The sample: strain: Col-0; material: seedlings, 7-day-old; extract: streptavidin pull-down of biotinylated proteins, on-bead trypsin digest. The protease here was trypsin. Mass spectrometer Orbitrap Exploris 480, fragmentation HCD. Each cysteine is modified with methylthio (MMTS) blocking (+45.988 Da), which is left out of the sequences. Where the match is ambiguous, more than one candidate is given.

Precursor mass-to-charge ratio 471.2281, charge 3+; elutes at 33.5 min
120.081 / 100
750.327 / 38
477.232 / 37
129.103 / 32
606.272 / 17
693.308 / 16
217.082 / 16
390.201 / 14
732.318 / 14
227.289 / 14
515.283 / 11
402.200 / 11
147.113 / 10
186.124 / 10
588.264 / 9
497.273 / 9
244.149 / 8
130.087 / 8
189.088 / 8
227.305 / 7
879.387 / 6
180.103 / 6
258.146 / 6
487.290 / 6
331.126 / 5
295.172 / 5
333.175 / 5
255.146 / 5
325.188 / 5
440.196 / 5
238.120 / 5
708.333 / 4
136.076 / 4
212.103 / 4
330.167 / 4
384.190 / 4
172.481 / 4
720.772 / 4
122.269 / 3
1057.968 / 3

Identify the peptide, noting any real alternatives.
GKSEIFGSESGGEK (99%)

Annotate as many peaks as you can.
F immonium (120.081), y1-H2O (129.103), y1-NH3 (130.087), y1 (147.113), b2 (186.124), internal-SE-CO (189.088), internal-SE (217.082), b3-H2O (255.146), b5++ (258.146), internal-SEI (330.167), internal-ESGG (331.126), y3 (333.175), b4-H2O (384.190), y4 (390.201), b4 (402.200), y9-H2O++ (440.196), y5 (477.232), a5 (487.290), b5-H2O (497.273), b5 (515.283), y6-H2O (588.264), y6 (606.272), y7 (693.308), y8-H2O (732.318), y8 (750.327), y9-H2O (879.387)

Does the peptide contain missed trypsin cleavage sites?
Yes, 1; the enzyme did not cut after K2.

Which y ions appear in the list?
y1, y3, y4, y5, y6, y7 and y8.